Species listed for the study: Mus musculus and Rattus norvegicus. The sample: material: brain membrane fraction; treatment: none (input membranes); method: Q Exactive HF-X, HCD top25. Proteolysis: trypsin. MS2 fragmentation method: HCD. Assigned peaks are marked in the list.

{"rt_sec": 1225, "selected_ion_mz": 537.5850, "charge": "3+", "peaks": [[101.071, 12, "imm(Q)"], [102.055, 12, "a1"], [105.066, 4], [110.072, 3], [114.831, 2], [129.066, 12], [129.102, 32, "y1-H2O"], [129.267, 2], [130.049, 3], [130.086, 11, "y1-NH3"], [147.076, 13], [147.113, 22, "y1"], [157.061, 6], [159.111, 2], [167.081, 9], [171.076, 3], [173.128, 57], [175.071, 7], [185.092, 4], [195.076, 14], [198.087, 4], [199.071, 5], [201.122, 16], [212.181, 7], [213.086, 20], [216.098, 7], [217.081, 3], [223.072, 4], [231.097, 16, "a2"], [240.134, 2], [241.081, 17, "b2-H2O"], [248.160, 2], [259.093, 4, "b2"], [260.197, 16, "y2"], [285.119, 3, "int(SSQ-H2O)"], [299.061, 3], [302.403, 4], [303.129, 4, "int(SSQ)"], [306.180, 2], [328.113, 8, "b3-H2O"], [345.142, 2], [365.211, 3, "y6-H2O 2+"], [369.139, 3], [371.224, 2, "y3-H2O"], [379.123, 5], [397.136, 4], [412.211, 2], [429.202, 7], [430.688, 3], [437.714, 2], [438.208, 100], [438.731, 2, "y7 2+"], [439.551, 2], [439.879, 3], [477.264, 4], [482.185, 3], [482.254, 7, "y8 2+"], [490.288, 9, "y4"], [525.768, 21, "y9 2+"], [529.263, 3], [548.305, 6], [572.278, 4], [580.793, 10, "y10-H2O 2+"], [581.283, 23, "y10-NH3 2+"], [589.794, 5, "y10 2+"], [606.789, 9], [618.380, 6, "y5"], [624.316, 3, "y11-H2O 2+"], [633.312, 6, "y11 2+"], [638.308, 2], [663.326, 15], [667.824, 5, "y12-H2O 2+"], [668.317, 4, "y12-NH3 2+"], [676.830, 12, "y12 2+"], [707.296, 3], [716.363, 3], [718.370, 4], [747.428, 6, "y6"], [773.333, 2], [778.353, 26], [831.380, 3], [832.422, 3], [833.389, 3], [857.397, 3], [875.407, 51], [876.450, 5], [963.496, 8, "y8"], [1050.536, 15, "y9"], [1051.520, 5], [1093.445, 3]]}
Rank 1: EESSQSSEEKTELK (0.99)
Formula: C64H107N17O31
Error: +0.8 ppm
Neutral mass: 1609.733 Da